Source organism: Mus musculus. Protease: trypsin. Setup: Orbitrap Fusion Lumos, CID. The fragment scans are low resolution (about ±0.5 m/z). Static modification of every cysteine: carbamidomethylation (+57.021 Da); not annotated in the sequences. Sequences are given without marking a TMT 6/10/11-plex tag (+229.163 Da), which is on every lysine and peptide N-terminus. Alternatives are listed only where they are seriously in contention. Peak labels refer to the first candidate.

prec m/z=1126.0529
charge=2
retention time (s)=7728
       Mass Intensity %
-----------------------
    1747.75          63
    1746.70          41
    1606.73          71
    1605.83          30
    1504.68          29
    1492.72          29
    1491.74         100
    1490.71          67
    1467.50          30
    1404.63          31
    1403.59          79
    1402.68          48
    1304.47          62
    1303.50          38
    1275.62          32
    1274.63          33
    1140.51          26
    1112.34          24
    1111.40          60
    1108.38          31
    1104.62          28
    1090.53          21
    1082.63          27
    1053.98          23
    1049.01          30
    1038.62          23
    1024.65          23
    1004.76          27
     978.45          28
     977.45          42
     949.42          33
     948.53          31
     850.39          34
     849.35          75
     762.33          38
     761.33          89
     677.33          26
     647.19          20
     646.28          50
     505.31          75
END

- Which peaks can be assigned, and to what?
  {"505.31": "y2 +EK", "677.33": "y4 +GD", "849.35": "y6 +TA", "948.53": "y7 +V", "1111.40": "y8 +Y", "1274.63": "y9 +Y", "1403.59": "y10 +E", "1490.71": "y11 +S", "1605.83": "y12 +D", "646.28": "b4", "761.33": "b5 +D", "977.45": "b7 +SE", "1140.51": "b8 +Y", "1303.50": "b9 +Y", "1402.68": "b10 +V", "1746.70": "b14", "949.42": "a7", "647.19": "b4 M+1", "762.33": "b5 M+1", "850.39": "y6 M+1", "978.45": "b7 M+1", "1112.34": "y8 M+1", "1275.62": "y9 M+1", "1404.63": "y10 M+1"}

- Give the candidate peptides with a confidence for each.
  {"SLTDDSEYYVTAGDEK": "99%"}

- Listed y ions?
  y2, y4, y6, y7, y8, y9, y10, y11 and y12.

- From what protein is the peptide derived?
  Myosin-binding protein C, slow-type (Mybpc1, A0A571BEN1), residues 302 to 317.

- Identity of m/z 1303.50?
  m/z 1303.50 corresponds to b9, i.e. the first 9 residues (SLTDDSEYY), charge 1+.

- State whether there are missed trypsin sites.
  Count: 0.